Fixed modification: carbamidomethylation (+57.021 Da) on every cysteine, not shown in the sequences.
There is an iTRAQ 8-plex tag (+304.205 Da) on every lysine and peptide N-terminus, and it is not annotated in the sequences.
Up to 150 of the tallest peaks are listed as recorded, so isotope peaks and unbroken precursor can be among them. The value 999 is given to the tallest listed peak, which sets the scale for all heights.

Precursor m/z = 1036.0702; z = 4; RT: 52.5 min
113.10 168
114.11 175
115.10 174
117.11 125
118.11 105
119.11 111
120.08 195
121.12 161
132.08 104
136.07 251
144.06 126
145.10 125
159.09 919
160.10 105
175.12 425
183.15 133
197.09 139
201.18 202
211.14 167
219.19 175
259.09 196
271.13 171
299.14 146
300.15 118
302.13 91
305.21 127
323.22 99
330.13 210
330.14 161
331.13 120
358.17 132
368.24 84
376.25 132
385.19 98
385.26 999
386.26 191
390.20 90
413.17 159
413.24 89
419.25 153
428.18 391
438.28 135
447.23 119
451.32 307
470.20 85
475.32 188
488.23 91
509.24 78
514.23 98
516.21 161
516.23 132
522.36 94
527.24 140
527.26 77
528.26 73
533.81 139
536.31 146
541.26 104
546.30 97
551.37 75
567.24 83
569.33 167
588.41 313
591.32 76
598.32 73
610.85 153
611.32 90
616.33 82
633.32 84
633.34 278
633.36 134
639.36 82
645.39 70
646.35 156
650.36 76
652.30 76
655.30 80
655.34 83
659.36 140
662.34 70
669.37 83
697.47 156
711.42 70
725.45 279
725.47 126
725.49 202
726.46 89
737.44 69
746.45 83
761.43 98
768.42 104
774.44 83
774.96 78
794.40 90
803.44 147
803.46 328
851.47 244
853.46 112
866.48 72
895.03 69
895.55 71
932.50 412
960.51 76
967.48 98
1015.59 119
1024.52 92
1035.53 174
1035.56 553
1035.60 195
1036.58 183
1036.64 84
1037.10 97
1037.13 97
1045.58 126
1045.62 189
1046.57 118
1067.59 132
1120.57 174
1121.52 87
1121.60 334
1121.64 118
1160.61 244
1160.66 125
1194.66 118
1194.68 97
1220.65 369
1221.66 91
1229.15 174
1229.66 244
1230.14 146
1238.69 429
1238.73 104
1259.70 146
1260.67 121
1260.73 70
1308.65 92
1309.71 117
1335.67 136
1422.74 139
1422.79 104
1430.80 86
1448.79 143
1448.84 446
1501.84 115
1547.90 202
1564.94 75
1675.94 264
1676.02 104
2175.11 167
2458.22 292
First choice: AVIHPEDATPLVQLPSNEVQLYYVDLEGISVGNTR (90%)
Mods: only the fixed ones; Chemical formula: C178[13C]7H294N47[15N]O59; Monoisotopic mass: 4140.1686 Da; Explained intensity: 31%
Fragment matches: 113.10 [tag reporter], 114.11 [tag reporter], 115.10 [tag reporter], 117.11 [tag reporter], 118.11 [tag reporter], 119.11 [tag reporter], 121.12 [tag reporter], 175.12 [y1], 299.14 [int. PSN], 358.17 [int. SVGN], 376.25 [b1], 413.17 [int. PEDA], 413.24 [int. LEGI], 428.18 [int. PSNE], 438.28 [int. PLVQ], 447.23 [y4], 475.32 [b2], 533.81 [b7²⁺], 546.30 [y5], 569.33 [b8²⁺], 588.41 [b3], 610.85 [b9-H2O²⁺], 633.34 [y6], 659.36 [b10-H2O²⁺], 697.47 [a4], 725.47 [b4], 774.44 [b12²⁺], 803.44 [y8], 895.03 [b14²⁺], 932.50 [y9], 1045.58 [y10], 1160.61 [y11], 1220.65 [b9-H2O], 1221.66 [b9-H2O+i], 1238.69 [b9], 1422.74 [y13], 1430.80 [b11-H2O], 1448.79 [b11], 1547.90 [b12], 1675.94 [b13]

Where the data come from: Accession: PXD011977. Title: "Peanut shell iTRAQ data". The sample was obtained from Arachis hypogaea. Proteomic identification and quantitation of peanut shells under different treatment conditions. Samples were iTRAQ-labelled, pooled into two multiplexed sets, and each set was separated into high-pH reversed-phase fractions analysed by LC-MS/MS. Recorded for this sample: run type: fraction series; material: shell; extract: high-pH reversed-phase peptide fraction; itraq channels: mixed treatment conditions. Enzyme: trypsin. Instrument = TripleTOF 5600.